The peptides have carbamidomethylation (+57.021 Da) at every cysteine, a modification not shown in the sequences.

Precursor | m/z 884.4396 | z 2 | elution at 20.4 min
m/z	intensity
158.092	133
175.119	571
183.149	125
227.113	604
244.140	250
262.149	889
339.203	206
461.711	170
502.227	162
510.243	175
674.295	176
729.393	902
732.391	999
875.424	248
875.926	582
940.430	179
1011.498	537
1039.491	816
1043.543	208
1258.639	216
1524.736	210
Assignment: SRHENTSQVPLQESR
Confidence: very strong
Modifications: none
Formula: C71H118N26O27
Precursor mass error: -0.7 ppm
Explained intensity: 84%
Protein match: Filaggrin (FLG, P20930)
Position in protein: 274-288
Neutral mass: 1766.865 Da
Residues whose order the peaks leave open: S1-R2, H3-E4, N5-T6, S7-Q8, P10-E13
Peak assignments: 729.393 y6+ | 262.149 y2+ | 1039.491 b9+ | 227.113 b2-NH3+ | 875.926 parent-NH3++ | 175.119 y1+ | 1011.498 a9+ | 244.140 b2+ | 875.424 parent-H2O++ | 1258.639 y11+ | 1524.736 y13+ | 1043.543 y9+ | 339.203 int PLQ | 940.430 b8+ | 510.243 b4+ | 461.711 b8-H2O++ | 502.227 y4-NH3+ | 158.092 y1-NH3+

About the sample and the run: Species sampled: Homo sapiens. The study examines how intrinsic aging and photoaging change the proteomic composition of the human dermal extracellular matrix. Skin from six donors in two groups (likely young and aged) was sampled at the hip, the inner arm (sun-protected) and the forearm (sun-exposed). Each sample was split into sequential cellular, soluble ECM and insoluble ECM fractions, which were analysed separately. Experimental condition: material: skin, forearm (sun-exposed). The proteins underwent trypsin digestion. Data were collected on LTQ Orbitrap Velos.